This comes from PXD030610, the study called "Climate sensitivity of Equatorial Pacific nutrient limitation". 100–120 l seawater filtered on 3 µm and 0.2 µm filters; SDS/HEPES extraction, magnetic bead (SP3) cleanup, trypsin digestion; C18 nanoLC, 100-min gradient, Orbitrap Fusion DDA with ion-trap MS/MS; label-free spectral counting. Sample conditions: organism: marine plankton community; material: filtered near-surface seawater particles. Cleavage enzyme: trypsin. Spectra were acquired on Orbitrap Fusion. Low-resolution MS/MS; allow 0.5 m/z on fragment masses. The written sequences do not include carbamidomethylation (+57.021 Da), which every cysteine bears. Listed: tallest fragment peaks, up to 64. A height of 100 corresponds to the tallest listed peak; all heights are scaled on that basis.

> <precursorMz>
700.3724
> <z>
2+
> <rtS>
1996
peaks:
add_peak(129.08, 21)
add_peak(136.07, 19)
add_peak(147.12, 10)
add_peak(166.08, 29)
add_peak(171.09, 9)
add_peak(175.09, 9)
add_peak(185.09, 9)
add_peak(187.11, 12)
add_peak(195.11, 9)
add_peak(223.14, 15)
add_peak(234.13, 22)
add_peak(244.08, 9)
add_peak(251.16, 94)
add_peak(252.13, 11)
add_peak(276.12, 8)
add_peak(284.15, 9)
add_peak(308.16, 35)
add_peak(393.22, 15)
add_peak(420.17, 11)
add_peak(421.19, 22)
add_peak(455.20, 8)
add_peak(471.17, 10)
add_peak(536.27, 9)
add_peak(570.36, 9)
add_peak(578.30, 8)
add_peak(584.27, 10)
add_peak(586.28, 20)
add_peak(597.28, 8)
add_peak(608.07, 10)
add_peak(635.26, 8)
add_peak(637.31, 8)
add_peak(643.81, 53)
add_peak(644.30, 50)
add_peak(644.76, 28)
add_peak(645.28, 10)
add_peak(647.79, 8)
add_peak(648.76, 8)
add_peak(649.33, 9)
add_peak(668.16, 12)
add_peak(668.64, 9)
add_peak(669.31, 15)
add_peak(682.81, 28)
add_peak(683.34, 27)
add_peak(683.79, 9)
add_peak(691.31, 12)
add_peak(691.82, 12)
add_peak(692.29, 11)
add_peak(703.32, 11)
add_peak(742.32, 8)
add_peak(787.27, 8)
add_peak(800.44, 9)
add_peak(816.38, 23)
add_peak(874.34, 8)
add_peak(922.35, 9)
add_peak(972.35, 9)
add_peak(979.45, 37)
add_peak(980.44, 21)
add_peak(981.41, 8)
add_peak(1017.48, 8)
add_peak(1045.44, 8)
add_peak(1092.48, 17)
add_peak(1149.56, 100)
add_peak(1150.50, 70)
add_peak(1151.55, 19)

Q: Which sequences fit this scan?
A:
1. IHGIYDPAIGSTR 99%

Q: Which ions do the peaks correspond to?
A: 175.09 y1+ | 276.12 y2+ | 420.17 y4+ | 816.38 y8+ | 979.45 y9+ | 1092.48 y10+ | 1149.56 y11+ | 643.81 y12++ | 251.16 b2+ | 308.16 b3+ | 421.19 b4+ | 584.27 b5+ | 586.28 y6-H2O+ | 683.34 y7-H2O+ | 223.14 a2+ | 393.22 a4+ | 691.31 p-H2O++ | 136.07 immonium Y | 1150.50 y11+ isotope

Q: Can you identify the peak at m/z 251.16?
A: You are looking at b2+ at m/z 251.16, which corresponds to the first 2 residues (IH), charge 1+.